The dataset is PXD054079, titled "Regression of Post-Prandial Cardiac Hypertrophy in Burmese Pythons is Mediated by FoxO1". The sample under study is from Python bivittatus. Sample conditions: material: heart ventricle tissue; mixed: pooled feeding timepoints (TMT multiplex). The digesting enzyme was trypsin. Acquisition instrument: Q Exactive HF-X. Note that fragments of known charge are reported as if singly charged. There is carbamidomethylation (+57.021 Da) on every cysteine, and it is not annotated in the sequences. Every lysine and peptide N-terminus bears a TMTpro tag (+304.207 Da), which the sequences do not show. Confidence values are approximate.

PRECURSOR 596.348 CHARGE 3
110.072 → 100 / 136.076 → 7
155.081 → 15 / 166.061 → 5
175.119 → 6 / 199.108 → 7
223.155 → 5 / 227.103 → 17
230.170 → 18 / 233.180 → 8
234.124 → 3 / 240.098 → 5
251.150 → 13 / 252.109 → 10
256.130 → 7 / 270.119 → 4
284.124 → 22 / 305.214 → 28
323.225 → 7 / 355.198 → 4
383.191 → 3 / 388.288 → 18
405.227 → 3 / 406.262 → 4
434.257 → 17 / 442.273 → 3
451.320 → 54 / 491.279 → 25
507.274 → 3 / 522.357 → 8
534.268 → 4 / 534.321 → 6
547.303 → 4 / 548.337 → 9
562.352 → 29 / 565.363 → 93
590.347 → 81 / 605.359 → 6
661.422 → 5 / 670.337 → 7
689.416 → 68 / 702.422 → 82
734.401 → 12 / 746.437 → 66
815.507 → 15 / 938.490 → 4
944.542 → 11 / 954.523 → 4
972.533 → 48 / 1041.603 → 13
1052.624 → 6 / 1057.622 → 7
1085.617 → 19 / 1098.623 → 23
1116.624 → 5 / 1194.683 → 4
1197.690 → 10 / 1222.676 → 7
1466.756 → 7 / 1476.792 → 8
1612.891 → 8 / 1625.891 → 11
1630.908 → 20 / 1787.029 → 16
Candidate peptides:
1. EGVVGPELHNK (99%)
Calculated monoisotopic mass: 1786.0234 Da; Share of listed intensity explained: 81%; Protein: Plectin isoform X1 (LOC103048428, A0A9F3QTW4); Position in protein: 2766-2776
Peak identities: Imm-H (110.072); int GP (155.081); int PE-CO (199.108); int LH-CO (223.155); int PE (227.103); int LH (251.150); int HN (252.109); int GPE (284.124); tag ion (305.214); int VGPE (383.191); a1 (406.262); b1 (434.257); y1 (451.320); b2 (491.279); y2-NH3 (548.337); a3 (562.352); y2 (565.363); b3 (590.347); a4 (661.422); b4 (689.416); y3 (702.422); b5 (746.437); y4 (815.507); y5 (944.542); b7-H2O (954.523); b7 (972.533); y6 (1041.603); a8 (1057.622); b8 (1085.617); y7 (1098.623); a9 (1194.683); y8 (1197.690); b9 (1222.676); precursor (1787.029)